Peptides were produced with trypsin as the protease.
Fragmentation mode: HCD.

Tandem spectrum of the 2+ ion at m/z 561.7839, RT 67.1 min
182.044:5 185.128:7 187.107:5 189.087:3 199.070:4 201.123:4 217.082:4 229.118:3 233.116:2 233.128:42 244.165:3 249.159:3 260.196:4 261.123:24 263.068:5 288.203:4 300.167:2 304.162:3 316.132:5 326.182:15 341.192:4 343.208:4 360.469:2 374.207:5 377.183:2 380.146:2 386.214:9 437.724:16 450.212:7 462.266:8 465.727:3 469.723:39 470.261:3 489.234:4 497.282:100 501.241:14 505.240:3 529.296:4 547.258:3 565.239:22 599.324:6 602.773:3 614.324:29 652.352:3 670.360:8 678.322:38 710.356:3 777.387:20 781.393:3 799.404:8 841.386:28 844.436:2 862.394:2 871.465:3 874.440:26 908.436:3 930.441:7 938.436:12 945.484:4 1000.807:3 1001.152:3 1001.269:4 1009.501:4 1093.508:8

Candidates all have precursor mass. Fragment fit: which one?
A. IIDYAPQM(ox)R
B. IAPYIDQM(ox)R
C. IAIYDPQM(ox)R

(B)
b and y ions matched to peaks: 3 for A, 8 for B and 6 for C.

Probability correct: 99%
Peak annotations: 185.128 is b2, 374.207 is int. PYI, 386.214 is y3-CH4SO, 437.724 is y7-CH4SO 2+, 450.212 is y3, 469.723 is y7 2+, 489.234 is int. PYID, 501.241 is y4-CH4SO, 505.240 is y8 2+, 565.239 is y4, 614.324 is y5-CH4SO, 678.322 is y5, 777.387 is y6-CH4SO, 841.386 is y6, 874.440 is y7-CH4SO, 930.441 is b8-H2O, 938.436 is y7
Probably mixed in: IDM(ox)SEYMEAHTVSR [z=3] - 229.118 is b2, 462.266 is y4, 599.324 is y5, 670.360 is y6, 799.404 is y7, 1093.508 is y9